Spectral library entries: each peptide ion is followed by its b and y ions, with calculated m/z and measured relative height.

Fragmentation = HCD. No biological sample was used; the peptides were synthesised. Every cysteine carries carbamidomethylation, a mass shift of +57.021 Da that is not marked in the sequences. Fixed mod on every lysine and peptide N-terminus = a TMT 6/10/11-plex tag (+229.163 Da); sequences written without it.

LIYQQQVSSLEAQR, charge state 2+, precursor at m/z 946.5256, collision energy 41
{"mz": 175.119, "int": 37} (y1),
{"mz": 303.178, "int": 6} (y2),
{"mz": 343.254, "int": 100} (b1),
{"mz": 374.215, "int": 27} (y3),
{"mz": 456.338, "int": 56} (b2),
{"mz": 503.257, "int": 5} (y4),
{"mz": 616.341, "int": 6} (y5),
{"mz": 619.402, "int": 28} (b3),
{"mz": 703.373, "int": 6} (y6),
{"mz": 747.460, "int": 21} (b4),
{"mz": 790.405, "int": 10} (y7),
{"mz": 875.519, "int": 11} (b5),
{"mz": 889.474, "int": 6} (y8),
{"mz": 1003.577, "int": 9} (b6),
{"mz": 1017.532, "int": 5} (y9),
{"mz": 1102.646, "int": 2} (b7),
{"mz": 1145.591, "int": 5} (y10),
{"mz": 1189.678, "int": 1} (b8),
{"mz": 1273.650, "int": 4} (y11),
{"mz": 1436.713, "int": 7} (y12),
{"mz": 1549.797, "int": 4} (y13)

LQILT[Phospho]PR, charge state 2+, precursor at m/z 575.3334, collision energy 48
{"mz": 175.119, "int": 76} (y1),
{"mz": 272.172, "int": 100} (y2),
{"mz": 343.254, "int": 54} (b1),
{"mz": 471.313, "int": 77} (b2),
{"mz": 584.397, "int": 26} (b3),
{"mz": 697.481, "int": 7} (b4)

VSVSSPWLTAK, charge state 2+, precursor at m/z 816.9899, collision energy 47
{"mz": 329.239, "int": 76} (b1),
{"mz": 376.276, "int": 41} (y1),
{"mz": 416.271, "int": 100} (b2),
{"mz": 447.313, "int": 28} (y2),
{"mz": 515.339, "int": 35} (b3),
{"mz": 548.361, "int": 26} (y3),
{"mz": 602.371, "int": 40} (b4),
{"mz": 689.403, "int": 25} (b5),
{"mz": 786.456, "int": 2} (b6),
{"mz": 847.524, "int": 3} (y5),
{"mz": 972.535, "int": 4} (b7)

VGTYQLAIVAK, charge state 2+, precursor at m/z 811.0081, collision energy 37
{"mz": 329.239, "int": 50} (b1),
{"mz": 376.276, "int": 63} (y1),
{"mz": 386.260, "int": 24} (b2),
{"mz": 447.313, "int": 77} (y2),
{"mz": 487.308, "int": 46} (b3),
{"mz": 546.381, "int": 68} (y3),
{"mz": 650.371, "int": 38} (b4),
{"mz": 659.465, "int": 38} (y4),
{"mz": 730.502, "int": 51} (y5),
{"mz": 778.430, "int": 95} (b5),
{"mz": 843.586, "int": 29} (y6),
{"mz": 891.514, "int": 60} (b6),
{"mz": 962.551, "int": 100} (b7),
{"mz": 971.645, "int": 16} (y7),
{"mz": 1075.635, "int": 52} (b8),
{"mz": 1134.708, "int": 12} (y8),
{"mz": 1174.703, "int": 27} (b9),
{"mz": 1235.756, "int": 5} (y9),
{"mz": 1245.740, "int": 10} (b10),
{"mz": 1292.778, "int": 20} (y10)

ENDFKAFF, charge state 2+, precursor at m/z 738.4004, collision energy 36
{"mz": 166.086, "int": 2} (y1),
{"mz": 313.155, "int": 2} (y2),
{"mz": 359.213, "int": 26} (b1),
{"mz": 473.256, "int": 12} (b2),
{"mz": 546.808, "int": 35} (b5^2),
{"mz": 582.327, "int": 34} (b6^2),
{"mz": 588.283, "int": 100} (b3),
{"mz": 655.861, "int": 25} (b7^2),
{"mz": 735.351, "int": 23} (b4),
{"mz": 741.450, "int": 21} (y4),
{"mz": 888.518, "int": 41} (y5),
{"mz": 1003.545, "int": 7} (y6),
{"mz": 1117.588, "int": 14} (y7)

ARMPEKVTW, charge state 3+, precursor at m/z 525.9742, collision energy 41
{"mz": 205.097, "int": 75} (y1),
{"mz": 229.158, "int": 100} (b2^2),
{"mz": 294.678, "int": 4} (b3^2),
{"mz": 301.207, "int": 26} (b1),
{"mz": 306.145, "int": 60} (y2),
{"mz": 343.204, "int": 6} (b4^2),
{"mz": 407.726, "int": 58} (b5^2),
{"mz": 457.308, "int": 23} (b2),
{"mz": 586.355, "int": 47} (b6^2),
{"mz": 588.349, "int": 9} (b3),
{"mz": 635.889, "int": 8} (b7^2),
{"mz": 638.358, "int": 6} (y8^2),
{"mz": 685.402, "int": 8} (b4),
{"mz": 686.413, "int": 8} (b8^2),
{"mz": 762.471, "int": 25} (y4),
{"mz": 814.444, "int": 100} (b5),
{"mz": 891.514, "int": 13} (y5),
{"mz": 988.567, "int": 45} (y6),
{"mz": 1119.607, "int": 11} (y7)

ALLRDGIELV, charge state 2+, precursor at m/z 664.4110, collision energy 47
{"mz": 118.086, "int": 13} (y1),
{"mz": 231.170, "int": 20} (y2),
{"mz": 301.207, "int": 63} (b1),
{"mz": 399.755, "int": 29} (b5^2),
{"mz": 414.291, "int": 100} (b2),
{"mz": 428.266, "int": 21} (b6^2),
{"mz": 484.808, "int": 11} (b7^2),
{"mz": 527.375, "int": 63} (b3),
{"mz": 549.329, "int": 22} (b8^2),
{"mz": 605.871, "int": 3} (b9^2),
{"mz": 683.477, "int": 6} (b4),
{"mz": 798.503, "int": 3} (b5),
{"mz": 801.446, "int": 4} (y7),
{"mz": 855.525, "int": 4} (b6),
{"mz": 914.531, "int": 11} (y8),
{"mz": 1027.615, "int": 6} (y9),
{"mz": 1097.652, "int": 4} (b8)

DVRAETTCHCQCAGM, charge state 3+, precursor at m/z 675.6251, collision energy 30
{"mz": 150.058, "int": 12} (y1),
{"mz": 207.080, "int": 13} (y2),
{"mz": 278.117, "int": 7} (y3),
{"mz": 300.687, "int": 3} (b3^2),
{"mz": 345.197, "int": 51} (b1),
{"mz": 400.727, "int": 9} (b5^2),
{"mz": 438.148, "int": 17} (y4),
{"mz": 451.251, "int": 4} (b6^2),
{"mz": 501.775, "int": 9} (b7^2),
{"mz": 566.206, "int": 6} (y5),
{"mz": 581.790, "int": 46} (b8^2),
{"mz": 650.319, "int": 100} (b9^2),
{"mz": 726.237, "int": 4} (y6),
{"mz": 730.335, "int": 39} (b10^2),
{"mz": 794.364, "int": 46} (b11^2),
{"mz": 840.839, "int": 12} (y14^2),
{"mz": 863.296, "int": 4} (y7),
{"mz": 874.379, "int": 4} (b12^2),
{"mz": 909.898, "int": 3} (b13^2),
{"mz": 938.409, "int": 6} (b14^2),
{"mz": 1162.572, "int": 3} (b8)

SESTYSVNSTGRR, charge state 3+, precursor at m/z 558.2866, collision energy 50
{"mz": 175.119, "int": 100} (y1),
{"mz": 194.624, "int": 3} (y3^2),
{"mz": 245.148, "int": 3} (y4^2),
{"mz": 288.664, "int": 3} (y5^2),
{"mz": 317.202, "int": 34} (b1),
{"mz": 331.220, "int": 2} (y2),
{"mz": 345.686, "int": 2} (y6^2),
{"mz": 388.242, "int": 4} (y3),
{"mz": 395.220, "int": 2} (y7^2),
{"mz": 438.736, "int": 1} (y8^2),
{"mz": 446.245, "int": 90} (b2),
{"mz": 489.289, "int": 4} (y4),
{"mz": 533.277, "int": 92} (b3),
{"mz": 576.321, "int": 8} (y5),
{"mz": 614.307, "int": 4} (y11^2),
{"mz": 634.325, "int": 89} (b4),
{"mz": 690.364, "int": 4} (y6),
{"mz": 797.388, "int": 17} (b5),
{"mz": 876.465, "int": 2} (y8),
{"mz": 884.420, "int": 11} (b6)

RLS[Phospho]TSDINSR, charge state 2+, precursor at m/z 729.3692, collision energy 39
{"mz": 175.119, "int": 50} (y1),
{"mz": 262.151, "int": 11} (y2),
{"mz": 376.194, "int": 5} (y3),
{"mz": 386.271, "int": 38} (b1),
{"mz": 485.234, "int": 3} (b6^2),
{"mz": 489.278, "int": 100} (y4),
{"mz": 499.355, "int": 4} (b2),
{"mz": 604.305, "int": 6} (y5),
{"mz": 691.337, "int": 6} (y6),
{"mz": 792.385, "int": 10} (y7)

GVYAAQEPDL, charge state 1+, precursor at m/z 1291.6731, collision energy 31
{"mz": 247.129, "int": 2} (y2),
{"mz": 287.192, "int": 10} (b1),
{"mz": 344.182, "int": 14} (y3),
{"mz": 386.260, "int": 37} (b2),
{"mz": 473.224, "int": 1} (y4),
{"mz": 549.323, "int": 52} (b3),
{"mz": 620.361, "int": 72} (b4),
{"mz": 691.398, "int": 62} (b5),
{"mz": 819.456, "int": 76} (b6),
{"mz": 948.499, "int": 100} (b7),
{"mz": 1045.552, "int": 2} (b8),
{"mz": 1160.578, "int": 13} (b9)

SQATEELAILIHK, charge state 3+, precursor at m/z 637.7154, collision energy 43
{"mz": 257.171, "int": 54} (y2^2),
{"mz": 313.713, "int": 5} (y3^2),
{"mz": 317.202, "int": 5} (b1),
{"mz": 370.255, "int": 2} (y4^2),
{"mz": 376.276, "int": 81} (y1),
{"mz": 445.261, "int": 12} (b2),
{"mz": 513.335, "int": 92} (y2),
{"mz": 516.298, "int": 22} (b3),
{"mz": 617.346, "int": 23} (b4),
{"mz": 626.419, "int": 32} (y3),
{"mz": 739.503, "int": 19} (y4),
{"mz": 746.388, "int": 41} (b5),
{"mz": 852.587, "int": 4} (y5),
{"mz": 875.431, "int": 100} (b6),
{"mz": 923.624, "int": 3} (y6),
{"mz": 988.515, "int": 28} (b7),
{"mz": 1059.552, "int": 40} (b8),
{"mz": 1172.636, "int": 6} (b9),
{"mz": 1285.720, "int": 1} (b10)

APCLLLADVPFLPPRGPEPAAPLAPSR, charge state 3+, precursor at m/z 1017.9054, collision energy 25
{"mz": 301.207, "int": 20} (b1),
{"mz": 756.918, "int": 5} (y15^2),
{"mz": 879.505, "int": 10} (y9),
{"mz": 935.520, "int": 5} (y18^2),
{"mz": 985.055, "int": 100} (y19^2),
{"mz": 1008.547, "int": 10} (y10),
{"mz": 1078.087, "int": 5} (y21^2),
{"mz": 1083.607, "int": 50} (b8),
{"mz": 1087.106, "int": 10} (b18^2),
{"mz": 1134.629, "int": 5} (y22^2),
{"mz": 1376.254, "int": 25} (y26^2)